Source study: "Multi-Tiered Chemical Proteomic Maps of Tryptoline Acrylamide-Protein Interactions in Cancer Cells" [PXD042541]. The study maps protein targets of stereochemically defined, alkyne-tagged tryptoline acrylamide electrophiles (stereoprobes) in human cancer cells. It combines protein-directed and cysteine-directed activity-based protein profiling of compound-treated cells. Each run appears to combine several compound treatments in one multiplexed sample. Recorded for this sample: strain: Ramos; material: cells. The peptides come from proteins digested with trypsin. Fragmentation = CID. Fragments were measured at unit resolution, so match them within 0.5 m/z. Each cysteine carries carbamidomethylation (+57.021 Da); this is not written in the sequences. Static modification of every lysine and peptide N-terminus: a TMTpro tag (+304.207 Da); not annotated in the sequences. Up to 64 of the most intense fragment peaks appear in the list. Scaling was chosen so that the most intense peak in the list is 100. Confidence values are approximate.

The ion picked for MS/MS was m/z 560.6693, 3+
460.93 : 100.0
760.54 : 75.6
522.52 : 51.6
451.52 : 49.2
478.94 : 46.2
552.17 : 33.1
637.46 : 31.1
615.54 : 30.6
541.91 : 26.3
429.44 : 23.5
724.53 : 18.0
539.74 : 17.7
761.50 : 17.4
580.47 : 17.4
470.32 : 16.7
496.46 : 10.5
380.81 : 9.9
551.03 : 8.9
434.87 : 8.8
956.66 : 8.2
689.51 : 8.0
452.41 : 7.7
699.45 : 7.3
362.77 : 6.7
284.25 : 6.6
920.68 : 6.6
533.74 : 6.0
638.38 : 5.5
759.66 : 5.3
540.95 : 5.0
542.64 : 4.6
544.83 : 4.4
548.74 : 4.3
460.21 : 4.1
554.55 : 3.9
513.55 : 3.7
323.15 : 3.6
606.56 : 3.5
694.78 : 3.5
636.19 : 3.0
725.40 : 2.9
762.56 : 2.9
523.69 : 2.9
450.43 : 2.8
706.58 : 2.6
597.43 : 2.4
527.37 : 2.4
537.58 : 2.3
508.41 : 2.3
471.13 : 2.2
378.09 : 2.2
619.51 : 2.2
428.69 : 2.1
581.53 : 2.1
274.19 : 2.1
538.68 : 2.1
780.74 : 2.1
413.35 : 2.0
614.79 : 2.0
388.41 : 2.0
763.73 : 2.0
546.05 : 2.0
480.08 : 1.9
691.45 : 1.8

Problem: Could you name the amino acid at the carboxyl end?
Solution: Lysine, written K.

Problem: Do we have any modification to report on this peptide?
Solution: Negative.

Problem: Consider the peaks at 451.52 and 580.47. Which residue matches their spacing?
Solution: A difference of 128.95 is observed; it matches glutamate (E), residue mass 129.04.

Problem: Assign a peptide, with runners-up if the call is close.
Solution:
#1 SSPLAPVSGEK (confidence 0.99)

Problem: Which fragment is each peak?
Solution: 380.81: b5++; 429.44: b6++; 451.52: y1; 452.41: y1 iso1; 460.93: y6++; 478.94: b7++; 496.46: y7++; 522.52: b8++; 541.91: b9-H2O++; 551.03: b9++; 580.47: y2; 581.53: y2 iso1; 615.54: b10++; 619.51: y3-H2O; 637.46: y3; 638.38: y3 iso1; 689.51: b4; 706.58: y4-H2O; 724.53: y4; 725.40: y4 iso1; 760.54: b5; 761.50: b5 iso1; 920.68: y6; 956.66: b7

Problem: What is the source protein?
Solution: Lipase maturation factor 2 (LMF2, Q9BU23), residues 663 to 673.

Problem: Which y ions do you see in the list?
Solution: y1, y2, y3, y4, y6 and y7.